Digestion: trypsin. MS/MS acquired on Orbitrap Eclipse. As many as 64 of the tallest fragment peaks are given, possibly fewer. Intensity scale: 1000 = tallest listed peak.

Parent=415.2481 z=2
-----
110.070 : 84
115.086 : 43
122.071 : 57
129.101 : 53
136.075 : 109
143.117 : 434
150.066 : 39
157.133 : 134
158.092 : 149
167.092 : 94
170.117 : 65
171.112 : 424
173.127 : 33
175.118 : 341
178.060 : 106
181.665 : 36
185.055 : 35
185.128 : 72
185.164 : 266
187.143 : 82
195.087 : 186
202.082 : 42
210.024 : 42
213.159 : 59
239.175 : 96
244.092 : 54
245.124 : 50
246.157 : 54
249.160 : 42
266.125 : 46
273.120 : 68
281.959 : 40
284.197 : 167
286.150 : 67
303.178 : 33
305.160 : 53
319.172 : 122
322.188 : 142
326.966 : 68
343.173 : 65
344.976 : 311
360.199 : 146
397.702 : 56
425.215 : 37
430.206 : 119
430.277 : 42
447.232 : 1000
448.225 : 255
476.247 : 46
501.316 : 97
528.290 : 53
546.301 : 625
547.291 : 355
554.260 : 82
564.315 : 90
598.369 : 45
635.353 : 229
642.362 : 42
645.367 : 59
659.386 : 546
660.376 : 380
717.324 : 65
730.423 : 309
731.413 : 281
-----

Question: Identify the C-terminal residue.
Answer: The residue is arginine (R).

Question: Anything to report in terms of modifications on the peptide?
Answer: Modifications to report: none.

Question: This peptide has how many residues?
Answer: 9 residues long.

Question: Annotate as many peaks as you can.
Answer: 447.232 y5 | 546.301 y6 | 659.386 y7 | 143.117 a2 | 171.112 b2 | 175.118 y1 | 730.423 y8 | 185.164 internal-LV-CO | 284.197 b3 | 158.092 y1-NH3 | 360.199 y4 | 157.133 internal-AL-CO | 430.206 y5-NH3 | 185.128 internal-AL | 273.120 internal-SGGA | 286.150 y3-NH3 | 343.173 y4-NH3 | 213.159 internal-LV | 246.157 y2 | 528.290 y6-H2O | 202.082 internal-SGG | 642.362 y7-NH3 | 303.178 y3

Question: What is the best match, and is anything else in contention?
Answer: VALVSGGAR
ID confidence: 99%